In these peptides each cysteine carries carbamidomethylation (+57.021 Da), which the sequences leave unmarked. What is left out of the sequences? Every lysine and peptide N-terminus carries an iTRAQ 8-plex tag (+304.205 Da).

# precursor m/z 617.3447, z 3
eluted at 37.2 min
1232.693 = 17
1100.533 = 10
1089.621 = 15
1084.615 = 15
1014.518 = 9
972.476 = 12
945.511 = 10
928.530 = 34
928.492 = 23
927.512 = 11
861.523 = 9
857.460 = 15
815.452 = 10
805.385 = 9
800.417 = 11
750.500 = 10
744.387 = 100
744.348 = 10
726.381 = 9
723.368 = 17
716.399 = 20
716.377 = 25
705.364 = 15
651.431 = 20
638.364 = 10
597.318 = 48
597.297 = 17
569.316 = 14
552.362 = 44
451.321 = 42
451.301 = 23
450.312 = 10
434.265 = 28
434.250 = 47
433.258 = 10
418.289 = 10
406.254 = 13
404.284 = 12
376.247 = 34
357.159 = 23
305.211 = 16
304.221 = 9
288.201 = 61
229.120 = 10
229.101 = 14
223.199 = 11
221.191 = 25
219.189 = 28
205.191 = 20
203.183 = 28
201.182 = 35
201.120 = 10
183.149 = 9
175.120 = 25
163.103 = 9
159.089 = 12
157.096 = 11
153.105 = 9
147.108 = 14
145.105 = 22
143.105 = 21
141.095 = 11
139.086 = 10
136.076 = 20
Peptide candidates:
1. EYFPMQVVTK 99%
Mods: only the fixed ones | Formula: C72[13C]14H136N18[15N]2O22S | Theoretical neutral mass: 1849.0269 Da | Share of listed intensity explained: 37% | Bond coverage: 8 of 9 | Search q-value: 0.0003 | Species: Felis catus | Neutral mass: 1849.012 Da | Residues the ladder does not order: P4-M5
Annotated peaks: 744.39 [b3], 597.32 [b2], 434.25 [b1], 552.36 [y2], 451.32 [y1], 357.16 [int(PMQ)], 651.43 [y3], 136.08 [imm. Y], 716.40 [a3], 305.21 [whole tag], 1089.62 [y7-NH3], 569.32 [a2], 406.25 [a1], 972.48 [b5], 750.50 [y4], 1100.53 [b6], 861.52 [y5-NH3], 726.38 [b3-H2O]

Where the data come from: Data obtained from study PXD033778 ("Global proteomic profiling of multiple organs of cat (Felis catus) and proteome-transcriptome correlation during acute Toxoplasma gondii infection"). The sample was taken from Felis catus. Recorded for this sample: time: 7 days post-infection. The protease here was trypsin. Mass spectrometer used: TripleTOF 5600.